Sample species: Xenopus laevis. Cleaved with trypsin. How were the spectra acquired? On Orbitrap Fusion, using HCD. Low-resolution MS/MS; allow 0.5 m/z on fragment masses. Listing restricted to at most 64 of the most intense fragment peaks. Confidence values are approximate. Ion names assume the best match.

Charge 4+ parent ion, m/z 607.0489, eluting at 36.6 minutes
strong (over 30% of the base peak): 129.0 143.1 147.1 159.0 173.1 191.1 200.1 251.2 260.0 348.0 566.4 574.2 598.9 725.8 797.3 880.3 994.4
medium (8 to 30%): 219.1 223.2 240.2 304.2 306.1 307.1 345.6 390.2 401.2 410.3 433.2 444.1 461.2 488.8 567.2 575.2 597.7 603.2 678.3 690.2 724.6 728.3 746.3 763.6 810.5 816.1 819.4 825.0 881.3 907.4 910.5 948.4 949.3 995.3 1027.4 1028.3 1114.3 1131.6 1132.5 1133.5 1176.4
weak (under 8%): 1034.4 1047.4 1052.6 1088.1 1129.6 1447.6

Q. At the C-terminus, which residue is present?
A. R, that is, arginine.

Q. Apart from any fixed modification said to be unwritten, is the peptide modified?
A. No.

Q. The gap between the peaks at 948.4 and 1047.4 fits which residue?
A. The gap equals 99.0 and corresponds to valine (V), which has a residue mass of 99.1.

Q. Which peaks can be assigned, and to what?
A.
| m/z | ion |
|---|---|
| 390.2 | y3 +SQR |
| 260.0 | y4^2 +K |
| 819.4 | y7 +EGD |
| 410.3 | y7^2 |
| 948.4 | y8 +E |
| 1047.4 | y9 +V |
| 1176.4 | y10 +E |
| 746.3 | y12^2 +WQ |
| 810.5 | y13^2 +E |
| 1052.6 | y18^2 |
| 1088.1 | y19^2 +A |
| 725.8 | y19^3 |
| 763.6 | y20^3 +L |
| 251.2 | b2 +HL |
| 678.3 | b7 |
| 223.2 | a2 |
| 907.4 | a9 |
| 304.2 | b3-H2O or b6^2 |
| 690.2 | y6 or b12^2 |
| 159.0 | immonium W |
| 949.3 | y8 isotope |

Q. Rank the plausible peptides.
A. HLAGEVAKEWQEVEEGDKSQR (0.99)

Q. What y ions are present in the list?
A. y3, y4, y7, y8, y9, y10, y12, y13, y18, y19 and y20.

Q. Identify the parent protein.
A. 26S proteasome non-ATPase regulatory subunit 2 (XELAEV_18029543mg, A0A974CTG1), residues 156 to 176; it is shared, with other genes numbering 2.

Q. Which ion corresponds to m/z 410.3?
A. The peak at m/z 410.3 comes from y7^2, that is, the last 7 residues (EGDKSQR), charge 2+.

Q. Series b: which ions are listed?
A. b2 and b7.